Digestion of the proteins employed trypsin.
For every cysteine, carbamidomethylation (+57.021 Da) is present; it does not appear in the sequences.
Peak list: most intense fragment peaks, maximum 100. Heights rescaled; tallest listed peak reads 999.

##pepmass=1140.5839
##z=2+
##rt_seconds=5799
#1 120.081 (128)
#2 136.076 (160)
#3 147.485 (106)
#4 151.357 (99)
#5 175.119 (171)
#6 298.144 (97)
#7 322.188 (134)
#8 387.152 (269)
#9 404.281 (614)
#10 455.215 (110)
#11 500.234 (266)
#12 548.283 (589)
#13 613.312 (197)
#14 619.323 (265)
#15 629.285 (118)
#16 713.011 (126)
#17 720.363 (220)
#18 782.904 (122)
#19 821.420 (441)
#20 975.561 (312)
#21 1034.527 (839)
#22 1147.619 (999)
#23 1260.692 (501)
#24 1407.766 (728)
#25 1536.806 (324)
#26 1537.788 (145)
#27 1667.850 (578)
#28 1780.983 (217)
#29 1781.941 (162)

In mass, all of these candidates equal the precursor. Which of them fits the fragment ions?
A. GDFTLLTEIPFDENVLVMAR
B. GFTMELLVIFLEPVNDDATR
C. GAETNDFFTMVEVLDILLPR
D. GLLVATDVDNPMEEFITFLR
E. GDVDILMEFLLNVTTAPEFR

E: GDVDILMEFLLNVTTAPEFR. Matched ions (b and y): 1 for A, 1 for B, 1 for C, 1 for D and 15 for E.

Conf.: 0.99
Fragment annotation:
1147.619	y10
1034.527	y9
1407.766	y12
548.283	y4
1667.850	y14
1260.692	y11
821.420	y7
1536.806	y13
387.152	b4
500.234	b5
619.323	y5
720.363	y6
613.312	b6
175.119	y1
322.188	y2
120.081	imm F